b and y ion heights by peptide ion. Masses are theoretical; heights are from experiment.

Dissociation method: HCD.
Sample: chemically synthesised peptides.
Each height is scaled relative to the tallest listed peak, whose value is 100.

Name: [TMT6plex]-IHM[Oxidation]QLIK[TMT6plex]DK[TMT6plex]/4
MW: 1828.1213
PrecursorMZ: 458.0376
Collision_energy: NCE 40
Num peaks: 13
240.660 49 b2(2+)
314.178 19 b3(2+)
343.254 100 b1
376.276 60 y1
378.207 14 b4(2+)
424.784 61 y3(2+)
480.313 87 b2
481.326 92 y4(2+)
491.303 31 y2
537.868 49 y5(2+)
601.897 20 y6(2+)
627.349 8 b3
675.415 2 y7(2+)

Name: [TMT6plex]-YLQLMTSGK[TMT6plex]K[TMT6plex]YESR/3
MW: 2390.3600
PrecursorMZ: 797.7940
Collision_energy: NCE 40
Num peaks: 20
175.119 53 y1
262.151 71 y2
391.194 5 y3
393.234 100 b1
506.318 46 b2
554.257 10 y4
634.376 60 b3
663.401 4 y7(2+)
706.917 3 y8(2+)
747.460 20 b4
757.441 5 y9(2+)
822.961 4 y10(2+)
878.501 10 b5
879.503 10 y11(2+)
943.532 8 y12(2+)
979.548 4 b6
1000.074 10 y13(2+)
1001.094 4 b11(2+)
1109.131 7 b13(2+)
1513.874 3 y9

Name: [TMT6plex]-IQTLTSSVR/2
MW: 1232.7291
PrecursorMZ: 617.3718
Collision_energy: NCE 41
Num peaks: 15
175.119 100 y1
274.187 12 y2
343.254 48 b1
361.219 10 y3
448.251 12 y4
471.313 44 b2
549.299 14 y5
572.361 69 b3
662.383 14 y6
685.445 37 b4
763.431 21 y7
786.492 23 b5
873.524 20 b6
891.489 47 y8
960.556 14 b7

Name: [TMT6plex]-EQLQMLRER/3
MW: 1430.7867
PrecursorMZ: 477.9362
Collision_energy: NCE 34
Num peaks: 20
175.119 59 y1
230.635 2 y3(2+)
287.177 5 y4(2+)
304.162 12 y2
352.697 6 y5(2+)
359.213 18 b1
416.727 5 y6(2+)
460.263 5 y3
473.269 9 y7(2+)
487.271 100 b2
537.298 24 y8(2+)
564.823 19 b7(2+)
573.347 8 y4
600.355 36 b3
629.345 34 b8(2+)
704.387 5 y5
728.414 16 b4
832.446 2 y6
859.455 4 b5
972.539 1 b6

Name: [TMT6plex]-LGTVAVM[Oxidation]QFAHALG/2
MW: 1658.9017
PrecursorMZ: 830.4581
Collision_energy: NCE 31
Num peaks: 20
343.254 11 b1
397.219 30 y4
400.276 2 b2
468.257 7 y5
501.323 6 b3
600.392 13 b4
615.325 2 y6
671.429 18 b5
700.882 100 b11(2+)
736.400 97 b12(2+)
743.383 2 y7
770.497 26 b6
792.942 38 b13(2+)
890.419 3 y8
917.533 9 b7
1045.591 12 b8
1060.524 2 y10
1192.660 14 b9
1263.697 35 b10
1317.662 2 y13

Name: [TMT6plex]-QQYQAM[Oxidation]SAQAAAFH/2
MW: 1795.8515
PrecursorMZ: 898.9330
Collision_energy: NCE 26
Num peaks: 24
156.077 100 y1
303.145 59 y2
358.229 10 b1
374.182 28 y3
445.219 17 y4
486.287 8 b2
516.257 11 y5
644.315 4 y6
649.351 8 b3
715.352 2 y7
777.409 14 b4
802.384 3 y8
848.446 12 b5
949.420 2 y9
995.482 8 b6
1020.457 2 y10
1082.514 3 b7
1153.551 7 b8
1281.609 4 b9
1311.579 1 y12
1352.647 5 b10
1423.684 7 b11
1494.721 9 b12
1641.789 7 b13

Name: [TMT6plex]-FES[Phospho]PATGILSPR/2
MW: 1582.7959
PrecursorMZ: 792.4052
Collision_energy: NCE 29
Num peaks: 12
175.119 10 y1
272.172 16 y2
359.204 13 y3
377.239 14 b1
472.288 9 y4
506.281 24 b2
585.372 3 y5
642.393 17 y6
673.280 5 b3
841.369 4 b5
911.531 100 y9
1078.529 5 y10

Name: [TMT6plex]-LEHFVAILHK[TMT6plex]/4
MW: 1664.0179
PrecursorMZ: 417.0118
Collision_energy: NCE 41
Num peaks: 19
257.171 51 y2(2+)
305.182 60 b3(2+)
313.713 8 y3(2+)
343.254 36 b1
370.255 1 y4(2+)
376.276 97 y1
378.716 47 b4(2+)
405.774 2 y5(2+)
428.250 15 b5(2+)
463.768 7 b6(2+)
472.297 100 b2
513.335 52 y2
609.356 76 b3
626.419 16 y3
739.503 2 y4
756.424 8 b4
810.540 2 y5
855.493 3 b5
926.530 3 b6

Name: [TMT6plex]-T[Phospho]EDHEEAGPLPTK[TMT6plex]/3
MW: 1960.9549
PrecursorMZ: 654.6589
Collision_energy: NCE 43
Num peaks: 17
287.692 11 y3(2+)
376.276 49 y1
396.660 45 b4(2+)
411.184 5 b1
461.181 30 b5(2+)
477.323 34 y2
525.703 18 b6(2+)
540.227 3 b2
561.221 3 b7(2+)
574.376 100 y3
589.732 3 b8(2+)
655.254 18 b3
687.460 6 y4
784.513 4 y5
792.313 4 b4
841.534 3 y6
912.572 2 y7

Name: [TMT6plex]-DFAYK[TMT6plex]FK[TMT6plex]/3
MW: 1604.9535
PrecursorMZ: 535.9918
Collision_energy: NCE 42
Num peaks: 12
345.197 100 b1
376.276 85 y1
440.805 11 y3(2+)
492.266 34 b2
522.336 27 y4(2+)
523.344 64 y2
542.316 15 b5(2+)
557.855 24 y5(2+)
563.303 50 b3
615.850 5 b6(2+)
631.389 40 y6(2+)
880.602 8 y3